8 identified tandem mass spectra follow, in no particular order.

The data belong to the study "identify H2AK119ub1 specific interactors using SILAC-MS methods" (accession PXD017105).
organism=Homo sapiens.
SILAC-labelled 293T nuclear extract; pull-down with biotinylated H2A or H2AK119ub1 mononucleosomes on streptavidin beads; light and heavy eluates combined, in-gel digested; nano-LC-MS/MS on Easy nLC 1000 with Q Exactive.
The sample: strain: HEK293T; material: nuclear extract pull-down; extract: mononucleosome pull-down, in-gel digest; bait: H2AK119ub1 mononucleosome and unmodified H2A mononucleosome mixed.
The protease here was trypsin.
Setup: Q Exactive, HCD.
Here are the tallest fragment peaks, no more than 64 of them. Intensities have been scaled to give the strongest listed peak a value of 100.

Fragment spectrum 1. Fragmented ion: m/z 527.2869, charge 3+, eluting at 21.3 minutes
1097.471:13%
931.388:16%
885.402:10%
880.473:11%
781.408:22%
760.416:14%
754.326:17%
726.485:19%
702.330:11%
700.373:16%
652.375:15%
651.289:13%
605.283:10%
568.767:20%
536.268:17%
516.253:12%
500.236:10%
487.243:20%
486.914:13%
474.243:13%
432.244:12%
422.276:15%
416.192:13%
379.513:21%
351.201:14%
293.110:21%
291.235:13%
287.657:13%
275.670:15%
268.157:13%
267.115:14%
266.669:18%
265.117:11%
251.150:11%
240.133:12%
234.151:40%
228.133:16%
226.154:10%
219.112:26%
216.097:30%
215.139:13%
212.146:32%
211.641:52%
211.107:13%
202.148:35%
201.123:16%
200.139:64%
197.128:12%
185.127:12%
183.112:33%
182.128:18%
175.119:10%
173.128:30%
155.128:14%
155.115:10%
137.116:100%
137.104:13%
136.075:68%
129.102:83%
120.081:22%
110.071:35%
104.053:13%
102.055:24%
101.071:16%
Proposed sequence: SK[Label:13C(6)15N(2)]YEIAVETEMK[Label:13C(6)15N(2)]K[Label:13C(6)15N(2)]
Match confidence: probable
Peak labels:
1097.471:13% = none
931.388:16% = none
885.402:10% = none
880.473:11% = y7
781.408:22% = y6
760.416:14% = none
754.326:17% = none
726.485:19% = none
702.330:11% = none
700.373:16% = b6
652.375:15% = none
651.289:13% = none
605.283:10% = none
568.767:20% = none
536.268:17% = none
516.253:12% = b4
500.236:10% = none
487.243:20% = none
486.914:13% = none
474.243:13% = none
432.244:12% = none
422.276:15% = y3
416.192:13% = none
379.513:21% = none
351.201:14% = none
293.110:21% = none
291.235:13% = y2
287.657:13% = none
275.670:15% = none
268.157:13% = none
267.115:14% = none
266.669:18% = none
265.117:11% = none
251.150:11% = none
240.133:12% = none
234.151:40% = none
228.133:16% = none
226.154:10% = none
219.112:26% = none
216.097:30% = none
215.139:13% = none
212.146:32% = none
211.641:52% = y3^2
211.107:13% = none
202.148:35% = none
201.123:16% = none
200.139:64% = none
197.128:12% = none
185.127:12% = none
183.112:33% = none
182.128:18% = none
175.119:10% = none
173.128:30% = none
155.128:14% = y1
155.115:10% = none
137.116:100% = y1-H2O
137.104:13% = none
136.075:68% = imm Y
129.102:83% = none
120.081:22% = none
110.071:35% = none
104.053:13% = imm M
102.055:24% = imm E
101.071:16% = none

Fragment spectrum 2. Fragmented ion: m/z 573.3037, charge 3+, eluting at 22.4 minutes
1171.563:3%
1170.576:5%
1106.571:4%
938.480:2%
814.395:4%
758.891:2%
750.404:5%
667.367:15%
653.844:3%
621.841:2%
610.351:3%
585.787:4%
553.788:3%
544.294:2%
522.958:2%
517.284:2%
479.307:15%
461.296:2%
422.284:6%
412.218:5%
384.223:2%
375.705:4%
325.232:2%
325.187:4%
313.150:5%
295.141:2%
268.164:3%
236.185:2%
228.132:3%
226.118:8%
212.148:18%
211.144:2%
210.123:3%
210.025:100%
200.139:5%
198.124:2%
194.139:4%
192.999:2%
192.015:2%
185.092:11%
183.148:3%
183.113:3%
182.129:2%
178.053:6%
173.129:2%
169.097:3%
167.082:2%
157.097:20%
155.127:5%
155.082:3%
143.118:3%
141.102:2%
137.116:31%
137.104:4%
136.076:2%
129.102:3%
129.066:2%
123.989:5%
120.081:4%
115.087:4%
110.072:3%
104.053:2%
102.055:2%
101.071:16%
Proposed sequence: SPQVK[Label:13C(6)15N(2)]PASTM[Oxidation]GMGPLGK[Label:13C(6)15N(2)]
Match confidence: confident
Peak labels:
1171.563:3% = none
1170.576:5% = y12
1106.571:4% = y12-CH4SO
938.480:2% = y10-CH4SO
814.395:4% = y8
758.891:2% = y15-NH3^2
750.404:5% = y8-CH4SO
667.367:15% = y7
653.844:3% = y13^2
621.841:2% = y13-CH4SO^2
610.351:3% = y6
585.787:4% = y12^2
553.788:3% = y12-CH4SO^2
544.294:2% = y16^3
522.958:2% = none
517.284:2% = none
479.307:15% = y5
461.296:2% = internal PQVK[Label:13C(6)15N(2)]
422.284:6% = y4
412.218:5% = b4
384.223:2% = a4
375.705:4% = none
325.232:2% = y3
325.187:4% = internal PQV
313.150:5% = b3
295.141:2% = b3-H2O
268.164:3% = internal GPL
236.185:2% = none
228.132:3% = none
226.118:8% = none
212.148:18% = y2
211.144:2% = none
210.123:3% = none
210.025:100% = none
200.139:5% = none
198.124:2% = none
194.139:4% = y2-H2O
192.999:2% = none
192.015:2% = none
185.092:11% = b2
183.148:3% = none
183.113:3% = none
182.129:2% = none
178.053:6% = none
173.129:2% = none
169.097:3% = none
167.082:2% = b2-H2O
157.097:20% = a2
155.127:5% = y1
155.082:3% = none
143.118:3% = none
141.102:2% = none
137.116:31% = y1-H2O
137.104:4% = none
136.076:2% = none
129.102:3% = none
129.066:2% = none
123.989:5% = none
120.081:4% = none
115.087:4% = none
110.072:3% = none
104.053:2% = imm M
102.055:2% = none
101.071:16% = imm Q

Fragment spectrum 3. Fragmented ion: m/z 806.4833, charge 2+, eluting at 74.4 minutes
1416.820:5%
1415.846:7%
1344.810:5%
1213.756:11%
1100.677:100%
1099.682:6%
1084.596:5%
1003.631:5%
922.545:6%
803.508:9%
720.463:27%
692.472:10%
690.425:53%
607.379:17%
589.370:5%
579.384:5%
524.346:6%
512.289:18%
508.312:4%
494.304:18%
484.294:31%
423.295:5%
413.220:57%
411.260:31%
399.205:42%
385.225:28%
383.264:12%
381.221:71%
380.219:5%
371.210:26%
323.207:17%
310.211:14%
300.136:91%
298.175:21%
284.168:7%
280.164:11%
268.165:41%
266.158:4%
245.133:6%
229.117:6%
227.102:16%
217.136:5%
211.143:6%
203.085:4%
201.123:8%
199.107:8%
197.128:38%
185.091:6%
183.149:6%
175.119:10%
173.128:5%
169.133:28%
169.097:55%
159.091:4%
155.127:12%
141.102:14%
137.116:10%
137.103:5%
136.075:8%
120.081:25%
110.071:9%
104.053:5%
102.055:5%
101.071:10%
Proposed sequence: VPAMLPSLLPVLPEK[Label:13C(6)15N(2)]
Match confidence: confident
Peak labels:
1416.820:5% = none
1415.846:7% = y13
1344.810:5% = y12
1213.756:11% = y11
1100.677:100% = y10
1099.682:6% = none
1084.596:5% = none
1003.631:5% = y9
922.545:6% = b9
803.508:9% = y7
720.463:27% = none
692.472:10% = none
690.425:53% = y6
607.379:17% = y11^2
589.370:5% = none
579.384:5% = none
524.346:6% = none
512.289:18% = b5
508.312:4% = internal PSLLP
494.304:18% = y4
484.294:31% = a5
423.295:5% = internal LLPV
413.220:57% = internal PAML
411.260:31% = internal LPSL
399.205:42% = b4
385.225:28% = none
383.264:12% = none
381.221:71% = y3
380.219:5% = none
371.210:26% = a4
323.207:17% = none
310.211:14% = internal LPV
300.136:91% = internal PAM
298.175:21% = internal LPS
284.168:7% = y2
280.164:11% = internal LPS-H2O
268.165:41% = b3
266.158:4% = y2-H2O
245.133:6% = internal ML
229.117:6% = none
227.102:16% = internal PE
217.136:5% = internal ML-CO
211.143:6% = internal LP
203.085:4% = internal AM
201.123:8% = internal SL
199.107:8% = internal PE-CO
197.128:38% = b2
185.091:6% = internal PS
183.149:6% = internal LP-CO
175.119:10% = none
173.128:5% = internal SL-CO
169.133:28% = a2
169.097:55% = internal PA
159.091:4% = none
155.127:12% = y1
141.102:14% = internal PA-CO
137.116:10% = y1-H2O
137.103:5% = none
136.075:8% = none
120.081:25% = none
110.071:9% = none
104.053:5% = imm M
102.055:5% = imm E
101.071:10% = none

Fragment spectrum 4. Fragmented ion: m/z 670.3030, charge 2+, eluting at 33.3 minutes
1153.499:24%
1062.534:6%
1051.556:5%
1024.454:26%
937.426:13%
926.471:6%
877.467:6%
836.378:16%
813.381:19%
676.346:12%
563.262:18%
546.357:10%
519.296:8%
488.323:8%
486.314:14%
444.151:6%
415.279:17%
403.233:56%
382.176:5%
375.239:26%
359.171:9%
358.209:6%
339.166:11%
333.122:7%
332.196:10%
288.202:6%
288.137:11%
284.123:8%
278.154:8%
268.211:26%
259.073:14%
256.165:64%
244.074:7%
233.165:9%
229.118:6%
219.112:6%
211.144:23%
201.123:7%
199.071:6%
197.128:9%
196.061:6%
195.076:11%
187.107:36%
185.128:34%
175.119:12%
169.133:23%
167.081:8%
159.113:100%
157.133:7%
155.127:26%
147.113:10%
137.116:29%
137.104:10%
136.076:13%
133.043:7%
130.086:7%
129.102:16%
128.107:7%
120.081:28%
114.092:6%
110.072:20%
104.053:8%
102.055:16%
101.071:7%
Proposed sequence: SVESTC[Carbamidomethyl]LC[Carbamidomethyl]FAR[Label:13C(6)15N(4)]
Match confidence: confident
Peak labels:
1153.499:24% = y9
1062.534:6% = none
1051.556:5% = none
1024.454:26% = y8
937.426:13% = y7
926.471:6% = none
877.467:6% = none
836.378:16% = y6
813.381:19% = none
676.346:12% = y5
563.262:18% = y4
546.357:10% = none
519.296:8% = none
488.323:8% = none
486.314:14% = none
444.151:6% = none
415.279:17% = none
403.233:56% = y3
382.176:5% = none
375.239:26% = none
359.171:9% = none
358.209:6% = none
339.166:11% = none
333.122:7% = none
332.196:10% = none
288.202:6% = none
288.137:11% = none
284.123:8% = none
278.154:8% = none
268.211:26% = none
259.073:14% = none
256.165:64% = y2
244.074:7% = none
233.165:9% = none
229.118:6% = internal VE
219.112:6% = internal FA
211.144:23% = none
201.123:7% = internal VE-CO
199.071:6% = none
197.128:9% = none
196.061:6% = none
195.076:11% = none
187.107:36% = b2
185.128:34% = y1
175.119:12% = none
169.133:23% = none
167.081:8% = none
159.113:100% = a2
157.133:7% = none
155.127:26% = none
147.113:10% = none
137.116:29% = none
137.104:10% = none
136.076:13% = none
133.043:7% = imm C(cam)
130.086:7% = none
129.102:16% = none
128.107:7% = none
120.081:28% = imm F
114.092:6% = none
110.072:20% = none
104.053:8% = none
102.055:16% = imm E
101.071:7% = none

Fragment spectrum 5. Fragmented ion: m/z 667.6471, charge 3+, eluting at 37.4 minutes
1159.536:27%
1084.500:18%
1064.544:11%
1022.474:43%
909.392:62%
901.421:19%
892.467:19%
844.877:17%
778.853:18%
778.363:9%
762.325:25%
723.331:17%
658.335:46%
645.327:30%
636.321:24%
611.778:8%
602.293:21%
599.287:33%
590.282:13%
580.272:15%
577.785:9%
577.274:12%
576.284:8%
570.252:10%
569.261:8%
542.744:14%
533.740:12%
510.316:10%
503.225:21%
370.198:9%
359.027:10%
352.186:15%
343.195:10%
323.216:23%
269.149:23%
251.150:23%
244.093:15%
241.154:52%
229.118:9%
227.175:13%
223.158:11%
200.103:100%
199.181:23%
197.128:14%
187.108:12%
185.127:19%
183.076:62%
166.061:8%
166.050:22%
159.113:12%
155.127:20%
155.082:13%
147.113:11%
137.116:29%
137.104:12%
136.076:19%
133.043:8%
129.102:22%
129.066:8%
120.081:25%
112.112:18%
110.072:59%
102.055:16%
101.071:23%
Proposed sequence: AQLDQTGQHLFC[Carbamidomethyl]VC[Carbamidomethyl]GTR[Label:13C(6)15N(4)]
Match confidence: confident
Peak labels:
1159.536:27% = y9
1084.500:18% = none
1064.544:11% = none
1022.474:43% = y8
909.392:62% = y7
901.421:19% = y15^2
892.467:19% = none
844.877:17% = y14^2
778.853:18% = y13-NH3^2
778.363:9% = y13-H2O^2
762.325:25% = y6
723.331:17% = y12^2
658.335:46% = none
645.327:30% = none
636.321:24% = none
611.778:8% = none
602.293:21% = y5
599.287:33% = none
590.282:13% = none
580.272:15% = y9^2
577.785:9% = none
577.274:12% = none
576.284:8% = none
570.252:10% = none
569.261:8% = none
542.744:14% = none
533.740:12% = none
510.316:10% = none
503.225:21% = y4
370.198:9% = none
359.027:10% = none
352.186:15% = none
343.195:10% = y3
323.216:23% = none
269.149:23% = y2-NH3
251.150:23% = internal HL
244.093:15% = internal DQ
241.154:52% = none
229.118:9% = internal LD
227.175:13% = none
223.158:11% = none
200.103:100% = b2
199.181:23% = none
197.128:14% = none
187.108:12% = none
185.127:19% = y1
183.076:62% = b2-NH3
166.061:8% = none
166.050:22% = none
159.113:12% = none
155.127:20% = none
155.082:13% = none
147.113:11% = none
137.116:29% = none
137.104:12% = none
136.076:19% = none
133.043:8% = imm C(cam)
129.102:22% = none
129.066:8% = none
120.081:25% = imm F
112.112:18% = none
110.072:59% = imm H
102.055:16% = none
101.071:23% = imm Q

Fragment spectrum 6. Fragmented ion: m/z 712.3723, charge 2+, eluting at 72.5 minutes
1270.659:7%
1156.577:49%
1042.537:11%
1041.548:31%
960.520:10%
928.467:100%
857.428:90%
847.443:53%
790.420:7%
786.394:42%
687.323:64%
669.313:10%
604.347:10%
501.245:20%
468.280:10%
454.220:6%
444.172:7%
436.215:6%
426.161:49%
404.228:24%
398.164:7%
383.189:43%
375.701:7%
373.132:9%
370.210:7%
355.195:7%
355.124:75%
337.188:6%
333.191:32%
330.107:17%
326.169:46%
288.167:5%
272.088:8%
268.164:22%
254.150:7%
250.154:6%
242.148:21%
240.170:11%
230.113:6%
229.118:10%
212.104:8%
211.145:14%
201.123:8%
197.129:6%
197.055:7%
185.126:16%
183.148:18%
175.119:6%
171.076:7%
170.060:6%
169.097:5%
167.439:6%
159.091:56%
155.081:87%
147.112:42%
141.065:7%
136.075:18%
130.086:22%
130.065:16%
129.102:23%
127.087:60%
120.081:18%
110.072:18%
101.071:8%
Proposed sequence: GPLDLAAVWMQGR[Label:13C(6)15N(4)]
Match confidence: confident
Peak labels:
1270.659:7% = none
1156.577:49% = y10
1042.537:11% = none
1041.548:31% = y9
960.520:10% = none
928.467:100% = y8
857.428:90% = y7
847.443:53% = none
790.420:7% = none
786.394:42% = y6
687.323:64% = y5
669.313:10% = none
604.347:10% = none
501.245:20% = y4
468.280:10% = none
454.220:6% = none
444.172:7% = none
436.215:6% = none
426.161:49% = none
404.228:24% = none
398.164:7% = none
383.189:43% = b4
375.701:7% = none
373.132:9% = none
370.210:7% = y3
355.195:7% = a4
355.124:75% = none
337.188:6% = none
333.191:32% = none
330.107:17% = none
326.169:46% = internal PLD
288.167:5% = none
272.088:8% = none
268.164:22% = b3
254.150:7% = none
250.154:6% = b3-H2O
242.148:21% = y2
240.170:11% = a3
230.113:6% = none
229.118:10% = internal LD
212.104:8% = none
211.145:14% = internal PL
201.123:8% = internal LD-CO
197.129:6% = none
197.055:7% = none
185.126:16% = y1
183.148:18% = internal PL-CO
175.119:6% = none
171.076:7% = none
170.060:6% = none
169.097:5% = none
167.439:6% = none
159.091:56% = imm W
155.081:87% = b2
147.112:42% = none
141.065:7% = none
136.075:18% = none
130.086:22% = none
130.065:16% = none
129.102:23% = none
127.087:60% = a2
120.081:18% = none
110.072:18% = none
101.071:8% = imm Q

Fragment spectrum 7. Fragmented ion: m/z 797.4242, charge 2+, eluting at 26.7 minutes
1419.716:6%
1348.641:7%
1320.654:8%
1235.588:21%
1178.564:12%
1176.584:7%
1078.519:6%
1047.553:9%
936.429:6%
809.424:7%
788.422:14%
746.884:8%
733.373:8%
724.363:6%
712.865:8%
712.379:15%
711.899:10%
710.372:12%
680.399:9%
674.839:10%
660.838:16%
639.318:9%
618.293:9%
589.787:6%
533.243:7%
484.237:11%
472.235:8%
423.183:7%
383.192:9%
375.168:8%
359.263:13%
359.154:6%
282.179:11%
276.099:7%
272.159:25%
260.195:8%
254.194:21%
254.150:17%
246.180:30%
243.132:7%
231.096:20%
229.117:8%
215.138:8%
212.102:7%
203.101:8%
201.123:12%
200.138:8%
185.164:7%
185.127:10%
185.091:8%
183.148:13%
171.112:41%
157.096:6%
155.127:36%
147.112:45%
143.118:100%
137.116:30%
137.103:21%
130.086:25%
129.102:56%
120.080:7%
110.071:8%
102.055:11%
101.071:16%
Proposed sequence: GITEQQKEGLEIVK plus a sodium ion in place of a proton (+21.982 Da), site not determined
Match confidence: probable
Peak labels:
1419.716:6% = none
1348.641:7% = none
1320.654:8% = none
1235.588:21% = b11
1178.564:12% = none
1176.584:7% = none
1078.519:6% = none
1047.553:9% = none
936.429:6% = none
809.424:7% = y7
788.422:14% = prec-H2O^2
746.884:8% = none
733.373:8% = none
724.363:6% = b13^2
712.865:8% = none
712.379:15% = y12^2
711.899:10% = none
710.372:12% = none
680.399:9% = y6
674.839:10% = b12^2
660.838:16% = none
639.318:9% = b6-H2O
618.293:9% = b11^2
589.787:6% = none
533.243:7% = none
484.237:11% = none
472.235:8% = internal ITEQ
423.183:7% = none
383.192:9% = b4-H2O
375.168:8% = none
359.263:13% = y3
359.154:6% = internal TEQ
282.179:11% = none
276.099:7% = none
272.159:25% = b3
260.195:8% = none
254.194:21% = none
254.150:17% = b3-H2O
246.180:30% = y2
243.132:7% = none
231.096:20% = internal TE
229.117:8% = none
215.138:8% = internal IT
212.102:7% = none
203.101:8% = internal TE-CO
201.123:12% = none
200.138:8% = none
185.164:7% = none
185.127:10% = none
185.091:8% = none
183.148:13% = none
171.112:41% = b2
157.096:6% = none
155.127:36% = none
147.112:45% = y1
143.118:100% = a2
137.116:30% = none
137.103:21% = none
130.086:25% = y1-NH3
129.102:56% = y1-H2O
120.080:7% = none
110.071:8% = none
102.055:11% = imm E
101.071:16% = imm Q

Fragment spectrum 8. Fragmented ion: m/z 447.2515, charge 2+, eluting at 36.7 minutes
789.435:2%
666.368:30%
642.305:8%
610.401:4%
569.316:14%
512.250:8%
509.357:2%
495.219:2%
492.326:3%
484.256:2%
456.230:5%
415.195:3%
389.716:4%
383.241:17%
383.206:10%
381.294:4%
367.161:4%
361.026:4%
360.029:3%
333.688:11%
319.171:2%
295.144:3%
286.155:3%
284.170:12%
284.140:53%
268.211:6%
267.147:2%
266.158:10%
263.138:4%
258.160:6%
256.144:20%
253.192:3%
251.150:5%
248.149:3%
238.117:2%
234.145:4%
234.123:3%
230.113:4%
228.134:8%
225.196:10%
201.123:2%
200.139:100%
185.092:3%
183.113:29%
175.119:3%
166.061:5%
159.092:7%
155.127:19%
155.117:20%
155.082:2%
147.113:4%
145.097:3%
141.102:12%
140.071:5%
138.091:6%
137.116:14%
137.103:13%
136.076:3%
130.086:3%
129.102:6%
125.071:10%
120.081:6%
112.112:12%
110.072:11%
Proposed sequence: NLPWVEK[Label:13C(6)15N(2)]
Match confidence: confident
Peak labels:
789.435:2% = none
666.368:30% = y5
642.305:8% = none
610.401:4% = none
569.316:14% = y4
512.250:8% = internal PWVE
509.357:2% = none
495.219:2% = none
492.326:3% = none
484.256:2% = none
456.230:5% = none
415.195:3% = internal WVE
389.716:4% = none
383.241:17% = y3
383.206:10% = internal PWV
381.294:4% = none
367.161:4% = none
361.026:4% = none
360.029:3% = none
333.688:11% = y5^2
319.171:2% = none
295.144:3% = none
286.155:3% = none
284.170:12% = y2
284.140:53% = none
268.211:6% = none
267.147:2% = none
266.158:10% = y2-H2O
263.138:4% = none
258.160:6% = none
256.144:20% = none
253.192:3% = none
251.150:5% = none
248.149:3% = none
238.117:2% = none
234.145:4% = none
234.123:3% = none
230.113:4% = none
228.134:8% = b2
225.196:10% = none
201.123:2% = none
200.139:100% = a2
185.092:3% = none
183.113:29% = none
175.119:3% = none
166.061:5% = none
159.092:7% = imm W
155.127:19% = y1
155.117:20% = none
155.082:2% = none
147.113:4% = none
145.097:3% = none
141.102:12% = none
140.071:5% = none
138.091:6% = none
137.116:14% = y1-H2O
137.103:13% = none
136.076:3% = none
130.086:3% = none
129.102:6% = none
125.071:10% = none
120.081:6% = none
112.112:12% = none
110.072:11% = none